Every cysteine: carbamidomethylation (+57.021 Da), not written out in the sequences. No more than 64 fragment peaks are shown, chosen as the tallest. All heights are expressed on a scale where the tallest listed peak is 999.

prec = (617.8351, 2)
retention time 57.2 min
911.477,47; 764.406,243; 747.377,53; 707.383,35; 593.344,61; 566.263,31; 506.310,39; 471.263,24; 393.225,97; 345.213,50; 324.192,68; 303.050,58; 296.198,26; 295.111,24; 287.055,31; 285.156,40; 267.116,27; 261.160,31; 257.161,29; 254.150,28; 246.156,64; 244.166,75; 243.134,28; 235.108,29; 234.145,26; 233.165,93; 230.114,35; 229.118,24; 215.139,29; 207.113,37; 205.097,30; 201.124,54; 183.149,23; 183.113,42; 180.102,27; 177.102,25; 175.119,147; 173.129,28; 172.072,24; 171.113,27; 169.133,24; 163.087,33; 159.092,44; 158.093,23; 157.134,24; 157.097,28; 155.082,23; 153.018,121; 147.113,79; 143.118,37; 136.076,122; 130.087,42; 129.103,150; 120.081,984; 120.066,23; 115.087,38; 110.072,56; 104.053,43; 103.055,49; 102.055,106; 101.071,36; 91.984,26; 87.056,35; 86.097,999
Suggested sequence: [Gln->pyro-Glu]-QVLFGNSIFAR
Confidence in the match: 99%
Modified residues: cyclisation to pyroglutamate on the N-terminus; Formula: C58H87N15O15; Precursor error: +4.1 ppm; Cleavages seen: 8 of 10; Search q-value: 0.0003
Labelled peaks: 86.097 Imm-L/I, 87.056 Imm-N, 101.071 Imm-Q, 120.081 Imm-F, 158.093 y1-NH3, 172.072 internal GN, 173.129 internal SI-CO, 175.119 y1, 177.102 internal FG-CO, 183.113 a2, 201.124 internal SI, 205.097 internal FG, 233.165 internal LF-CO, 246.156 y2, 261.160 internal LF, 296.198 a3, 324.192 b3, 393.225 y3, 471.263 b4, 506.310 y4, 593.344 y5, 707.383 y6, 747.377 y7-NH3, 764.406 y7, 911.477 y8

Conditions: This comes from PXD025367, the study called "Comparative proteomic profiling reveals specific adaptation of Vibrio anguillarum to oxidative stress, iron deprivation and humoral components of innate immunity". Sample organism: Vibrio anguillarum. Cultures in LB with 2% salt (LBs20) at 25°C harvested at several OD600 values or grown in M9va with salmon serum; pellet and secretome separated, bead homogenization, TCA precipitation, trypsin digestion, nanoLC-MS/MS on Ultimate 3000 with Q Exactive. The digest was prepared with trypsin. MS instrument: Q Exactive | fragmentation: HCD.